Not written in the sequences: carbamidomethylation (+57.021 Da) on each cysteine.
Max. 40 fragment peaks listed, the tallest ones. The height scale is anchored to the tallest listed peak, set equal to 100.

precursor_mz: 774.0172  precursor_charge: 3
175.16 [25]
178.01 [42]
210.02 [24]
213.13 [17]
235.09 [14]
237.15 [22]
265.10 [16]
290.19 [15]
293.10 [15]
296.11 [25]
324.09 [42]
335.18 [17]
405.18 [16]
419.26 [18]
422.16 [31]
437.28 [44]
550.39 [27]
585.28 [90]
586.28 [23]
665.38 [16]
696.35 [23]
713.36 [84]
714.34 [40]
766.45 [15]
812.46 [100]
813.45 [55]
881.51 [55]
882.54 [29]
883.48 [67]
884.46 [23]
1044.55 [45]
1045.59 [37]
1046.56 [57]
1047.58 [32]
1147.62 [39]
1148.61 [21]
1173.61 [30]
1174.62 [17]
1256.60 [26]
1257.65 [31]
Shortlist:
1. HWIIDTDYETYAVQYSCR	0.99
Modified residues: only the fixed ones
Cleavage: one end was not made by the enzyme
Peaks accounted for:
175.16 [25] (y1)
178.01 [42] (?)
210.02 [24] (?)
213.13 [17] (?)
235.09 [14] (?)
237.15 [22] (?)
265.10 [16] (?)
290.19 [15] (?)
293.10 [15] (y4++)
296.11 [25] (?)
324.09 [42] (b2)
335.18 [17] (y2)
405.18 [16] (y3-NH3)
419.26 [18] (b3-H2O)
422.16 [31] (y3)
437.28 [44] (b3)
550.39 [27] (b4)
585.28 [90] (y4)
586.28 [23] (y4 M+1)
665.38 [16] (b5)
696.35 [23] (y5-NH3)
713.36 [84] (y5)
714.34 [40] (y5 M+1)
766.45 [15] (b6)
812.46 [100] (y6)
813.45 [55] (y6 M+1)
881.51 [55] (b7)
882.54 [29] (b7 M+1)
883.48 [67] (y7)
884.46 [23] (y7 M+1)
1044.55 [45] (b8)
1045.59 [37] (b8 M+1)
1046.56 [57] (y8)
1047.58 [32] (y8 M+1)
1147.62 [39] (y9)
1148.61 [21] (y9 M+1)
1173.61 [30] (b9)
1174.62 [17] (b9 M+1)
1256.60 [26] (b10-H2O)
1257.65 [31] (?)

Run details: Proteolysis: trypsin. The spectra were recorded with HCD fragmentation. Fragment masses are of low resolution, good to about 0.5 m/z.